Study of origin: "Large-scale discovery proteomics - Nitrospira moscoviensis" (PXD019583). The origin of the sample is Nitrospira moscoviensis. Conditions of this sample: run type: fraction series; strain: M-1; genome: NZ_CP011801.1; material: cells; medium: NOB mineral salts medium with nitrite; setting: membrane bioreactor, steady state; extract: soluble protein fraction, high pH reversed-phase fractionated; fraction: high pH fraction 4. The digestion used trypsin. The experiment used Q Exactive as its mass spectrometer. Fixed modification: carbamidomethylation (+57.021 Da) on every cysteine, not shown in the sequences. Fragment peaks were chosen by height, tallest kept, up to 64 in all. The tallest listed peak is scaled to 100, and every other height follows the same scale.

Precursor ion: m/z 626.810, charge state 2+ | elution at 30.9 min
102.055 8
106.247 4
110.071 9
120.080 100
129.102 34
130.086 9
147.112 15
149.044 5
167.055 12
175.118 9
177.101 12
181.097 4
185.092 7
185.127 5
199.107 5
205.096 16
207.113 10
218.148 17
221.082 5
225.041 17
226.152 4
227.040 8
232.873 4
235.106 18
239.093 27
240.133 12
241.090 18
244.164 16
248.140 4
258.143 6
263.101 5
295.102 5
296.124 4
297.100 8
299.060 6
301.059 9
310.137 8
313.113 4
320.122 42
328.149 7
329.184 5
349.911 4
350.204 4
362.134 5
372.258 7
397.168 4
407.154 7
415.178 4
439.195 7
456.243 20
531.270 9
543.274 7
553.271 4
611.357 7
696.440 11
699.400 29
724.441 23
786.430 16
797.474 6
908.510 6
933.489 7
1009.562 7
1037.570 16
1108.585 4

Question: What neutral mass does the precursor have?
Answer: 1251.605 Da [(m/z − 1.00728) × 2].

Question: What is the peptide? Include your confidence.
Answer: FGDFSPTEKPK
P(correct): 0.99

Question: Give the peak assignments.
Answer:
102.055	immonium E
120.080	immonium F
129.102	y1-H2O
130.086	y1-NH3
147.112	y1
177.101	a2
205.096	b2
226.152	y2-H2O
244.164	y2
310.137	internal PTE-H2O
320.122	b3
328.149	internal PTE
350.204	y6²⁺
372.258	y3
407.154	internal GDFS
415.178	internal SPTE
456.243	internal PTEK
553.271	y10²⁺
699.400	y6
786.430	y7
933.489	y8

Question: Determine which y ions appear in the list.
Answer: y1, y2, y3, y6, y7, y8 and y10.

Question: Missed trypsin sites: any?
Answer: Missed sites: 0.

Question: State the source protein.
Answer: TonB protein (NITMOv2_3698, A0A0K2GGK2), residues 154 to 164.